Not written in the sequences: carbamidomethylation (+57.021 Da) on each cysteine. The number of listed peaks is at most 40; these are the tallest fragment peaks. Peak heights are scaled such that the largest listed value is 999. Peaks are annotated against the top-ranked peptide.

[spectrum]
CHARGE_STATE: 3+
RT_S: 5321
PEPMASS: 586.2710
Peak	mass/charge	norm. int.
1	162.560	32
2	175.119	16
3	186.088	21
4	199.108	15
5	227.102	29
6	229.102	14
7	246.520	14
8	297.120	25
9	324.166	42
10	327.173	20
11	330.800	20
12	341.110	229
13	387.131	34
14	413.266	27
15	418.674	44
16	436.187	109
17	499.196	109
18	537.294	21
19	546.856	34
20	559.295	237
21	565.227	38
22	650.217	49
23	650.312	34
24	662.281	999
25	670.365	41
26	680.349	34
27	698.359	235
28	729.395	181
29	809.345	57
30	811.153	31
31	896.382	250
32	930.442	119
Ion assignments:
436.187 → y3
565.227 → y4
662.281 → y5
809.345 → y6
896.382 → y7
324.166 → b3
698.359 → b6
680.349 → b6-H2O
930.442 → b8-H2O
670.365 → a6
199.108 → int(PE-CO)
227.102 → int(PE)
387.131 → int(PEC)
First choice: SVHFNLYSFPECEK
Reliability: 0.99
Mods: only the fixed ones
Chemical formula: C80H113N19O24S
Theoretical neutral mass: 1755.7927 Da
Protein: LOW QUALITY PROTEIN: microtubule-associated protein 1A-like (LOC113106275, A0A6P6PRR7)
Residues: 1448-1461
Observed mass: 1755.791 Da

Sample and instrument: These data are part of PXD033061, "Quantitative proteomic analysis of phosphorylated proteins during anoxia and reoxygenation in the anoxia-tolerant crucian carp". The biological source of the sample is Carassius carassius. Sample conditions: material: brain; extract: phosphopeptides (TiO2 enrichment). Proteins were proteolysed with trypsin. Instrument of acquisition: Q Exactive.